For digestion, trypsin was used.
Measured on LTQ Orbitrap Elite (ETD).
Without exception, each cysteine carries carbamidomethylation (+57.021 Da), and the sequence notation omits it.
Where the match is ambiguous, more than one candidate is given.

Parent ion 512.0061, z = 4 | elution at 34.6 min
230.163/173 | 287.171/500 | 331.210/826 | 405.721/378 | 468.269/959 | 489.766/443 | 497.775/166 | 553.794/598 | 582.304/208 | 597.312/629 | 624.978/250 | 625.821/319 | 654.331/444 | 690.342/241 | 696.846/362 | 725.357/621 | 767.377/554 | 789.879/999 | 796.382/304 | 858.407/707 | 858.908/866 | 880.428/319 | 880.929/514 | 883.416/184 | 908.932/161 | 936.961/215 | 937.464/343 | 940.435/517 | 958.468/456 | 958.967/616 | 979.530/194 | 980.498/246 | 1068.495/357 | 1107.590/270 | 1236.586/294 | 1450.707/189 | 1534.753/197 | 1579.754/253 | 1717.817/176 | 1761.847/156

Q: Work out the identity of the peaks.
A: 789.88 c16++; 468.27 z4; 858.91 c17++ isotope; 331.21 z3; 858.41 c17++; 597.31 z5; 725.36 c15++; 958.97 c19++ isotope; 553.79 z10++; 767.38 z15++; 940.44 c10; 880.93 z17++ isotope; 287.17 c3; 958.47 c19++; 654.33 z6; 489.77 z9++; 405.72 z7++; 696.85 c14++; 1068.50 c11; 880.43 z17++; 625.82 z12++; 796.38 c8; 1236.59 c13; 1107.59 z10+H; 690.34 z13++; 582.30 z11++; 1534.75 z15+H; 979.53 z9+H; 883.42 c9; 230.16 z2; 908.93 c18++

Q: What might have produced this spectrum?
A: ATPEPGPESGQAPRGEHTVK, probability 99%

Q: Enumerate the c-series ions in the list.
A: c3, c8, c9, c10, c11, c13, c14, c15, c16, c17, c18 and c19.